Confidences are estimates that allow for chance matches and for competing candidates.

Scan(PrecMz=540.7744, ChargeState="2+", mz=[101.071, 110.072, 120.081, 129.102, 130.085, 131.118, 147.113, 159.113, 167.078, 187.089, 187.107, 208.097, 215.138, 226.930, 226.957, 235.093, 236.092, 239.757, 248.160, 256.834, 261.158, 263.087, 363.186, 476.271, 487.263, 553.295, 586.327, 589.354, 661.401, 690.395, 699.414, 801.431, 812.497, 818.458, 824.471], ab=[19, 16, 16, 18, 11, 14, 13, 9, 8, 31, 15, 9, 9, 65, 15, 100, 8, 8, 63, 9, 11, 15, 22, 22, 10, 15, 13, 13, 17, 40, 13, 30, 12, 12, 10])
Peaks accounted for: {"y1": 147.113, "y2": 248.160, "y3": 363.186, "y4": 476.271, "y5": 589.354, "y6": 690.395, "y7": 818.458, "b2": 263.087, "y1-H2O": 129.102, "y1-NH3": 130.085, "y7-NH3": 801.431, "a2": 235.093, "int. TL": 215.138, "imm. Q": 101.071}
Peptide candidates:
1. C(mmts)LQTLLDTK [high]
PTMs: methylthio (MMTS) blocking on C1 | Molecular formula: C45H81N11O15S2 | Monoisotopic mass: 1079.5355 Da | Precursor mass error: -1.2 ppm | Bonds covered: 7 of 8 | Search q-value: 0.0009 | Protein's organism: Homo sapiens | Measured neutral mass: 1079.534 Da

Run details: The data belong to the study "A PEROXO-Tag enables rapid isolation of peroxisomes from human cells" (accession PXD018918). The analysed material came from Homo sapiens. The proteins were cleaved with trypsin. Acquired on Q Exactive HF-X.